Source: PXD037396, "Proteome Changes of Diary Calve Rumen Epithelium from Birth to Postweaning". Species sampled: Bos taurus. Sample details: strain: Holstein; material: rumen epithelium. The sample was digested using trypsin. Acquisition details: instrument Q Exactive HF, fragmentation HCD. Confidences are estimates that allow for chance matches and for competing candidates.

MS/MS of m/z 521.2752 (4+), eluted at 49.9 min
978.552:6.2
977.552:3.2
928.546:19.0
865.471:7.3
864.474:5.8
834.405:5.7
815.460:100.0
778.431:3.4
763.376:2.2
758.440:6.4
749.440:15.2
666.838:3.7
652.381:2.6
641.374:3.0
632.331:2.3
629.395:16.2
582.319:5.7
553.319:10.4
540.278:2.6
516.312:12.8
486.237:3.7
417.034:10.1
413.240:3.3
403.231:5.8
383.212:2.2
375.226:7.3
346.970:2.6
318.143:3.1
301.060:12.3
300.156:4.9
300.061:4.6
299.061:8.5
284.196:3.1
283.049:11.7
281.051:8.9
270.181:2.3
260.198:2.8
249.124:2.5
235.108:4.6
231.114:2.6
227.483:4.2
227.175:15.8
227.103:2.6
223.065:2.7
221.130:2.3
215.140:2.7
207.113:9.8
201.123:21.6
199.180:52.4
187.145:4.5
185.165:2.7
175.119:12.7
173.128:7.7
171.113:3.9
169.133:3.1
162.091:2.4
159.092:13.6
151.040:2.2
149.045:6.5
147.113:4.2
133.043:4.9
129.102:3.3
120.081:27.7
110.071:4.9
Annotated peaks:
147.113  y1 +K
260.198  y2 +L
641.374  y5 +HLM
778.431  y6 +H
582.319  y11++
171.113  b2 +IG
270.181  b3 +V
129.102  y1-H2O
666.838  y12-NH3++
110.071  imm. H
120.081  imm. F
133.043  imm. C(cam)
159.092  imm. W
Best match: IGVVGFC[Carbamidomethyl]WGGTAVHHLMLK
How sure: probable
Mods: carbamidomethylation on C7
Monoisotopic mass: 2081.0703 Da
Bonds covered: 7 of 18
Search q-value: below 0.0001
Protein: Carboxymethylenebutenolidase homolog (CMBL, A0AAA9S4I6)
Residues: 147-165
Measured neutral mass: 2081.072 Da
Order not fixed by the main ion series: I1-G2, V4-W8, G9-V13, H15-M17
Probable second peptide in the scan: LLGELLLDR [z=2] - y1 175.119, b2 227.175, b3 284.196, y3 403.231, b4 413.240, y4 516.312, y5 629.395, y6 758.440, y7 815.460, y8 928.546